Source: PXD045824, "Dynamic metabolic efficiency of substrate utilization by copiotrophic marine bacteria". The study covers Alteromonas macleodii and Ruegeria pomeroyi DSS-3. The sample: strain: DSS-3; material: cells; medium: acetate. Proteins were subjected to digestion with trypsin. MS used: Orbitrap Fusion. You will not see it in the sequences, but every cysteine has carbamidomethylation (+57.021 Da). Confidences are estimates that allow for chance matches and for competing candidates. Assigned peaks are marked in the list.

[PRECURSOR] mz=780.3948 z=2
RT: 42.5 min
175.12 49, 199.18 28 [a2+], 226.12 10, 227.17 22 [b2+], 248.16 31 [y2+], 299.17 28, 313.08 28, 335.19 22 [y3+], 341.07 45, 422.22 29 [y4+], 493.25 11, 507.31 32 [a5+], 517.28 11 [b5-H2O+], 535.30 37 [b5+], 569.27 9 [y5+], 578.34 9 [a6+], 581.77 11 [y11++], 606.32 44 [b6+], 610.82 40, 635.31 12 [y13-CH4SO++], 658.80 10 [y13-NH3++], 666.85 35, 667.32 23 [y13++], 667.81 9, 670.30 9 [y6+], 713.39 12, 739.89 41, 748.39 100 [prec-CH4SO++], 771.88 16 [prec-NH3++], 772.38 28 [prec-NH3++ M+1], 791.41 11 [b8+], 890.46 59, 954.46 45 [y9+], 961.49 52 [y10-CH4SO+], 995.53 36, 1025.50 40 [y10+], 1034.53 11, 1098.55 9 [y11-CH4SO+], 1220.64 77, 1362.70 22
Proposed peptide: LLGNHAANVTM[Oxidation]SSTK (0.99)
Molecular formula: C64H110N20O23S
Error: -1.5 ppm
Matched intensity: 56%
Backbone bonds with an ion: 10 of 14
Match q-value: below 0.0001
Organism: Ruegeria pomeroyi
Measured neutral mass: 1558.775 Da